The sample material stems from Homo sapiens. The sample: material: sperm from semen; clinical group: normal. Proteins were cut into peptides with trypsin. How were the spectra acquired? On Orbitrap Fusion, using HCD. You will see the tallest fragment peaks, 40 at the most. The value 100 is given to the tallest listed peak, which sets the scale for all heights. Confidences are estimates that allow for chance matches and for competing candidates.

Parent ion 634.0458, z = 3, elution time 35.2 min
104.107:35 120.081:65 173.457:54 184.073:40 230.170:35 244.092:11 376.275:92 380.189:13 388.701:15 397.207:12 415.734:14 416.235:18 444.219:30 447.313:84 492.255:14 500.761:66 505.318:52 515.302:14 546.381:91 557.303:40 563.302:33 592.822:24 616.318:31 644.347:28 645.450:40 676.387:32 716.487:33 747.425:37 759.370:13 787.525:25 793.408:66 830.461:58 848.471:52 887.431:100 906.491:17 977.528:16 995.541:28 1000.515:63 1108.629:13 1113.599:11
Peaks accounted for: {"376.28": "y1 +K(tmt)", "447.31": "y2 +A", "546.38": "y3 +V", "645.45": "y4 +V", "716.49": "y5 +A", "787.53": "y6 +A", "515.30": "b3 +(tmt)-DGL", "644.35": "b4 +E", "759.37": "b5 +D", "887.43": "b6 +Q", "1000.52": "b7 +L", "1113.60": "b8 +L", "230.17": "tag ion"}
Best hit: (tmt)-DGLEDQLLAAVVAK(tmt)
Probability correct: 0.99
Modifications: a TMT 6/10/11-plex tag on the N-terminus and a TMT 6/10/11-plex tag on K14; Calculated mass: 1899.1083 Da; Precursor mass error: +3.8 ppm; Backbone bonds with an ion: 11 of 13; Species: Homo sapiens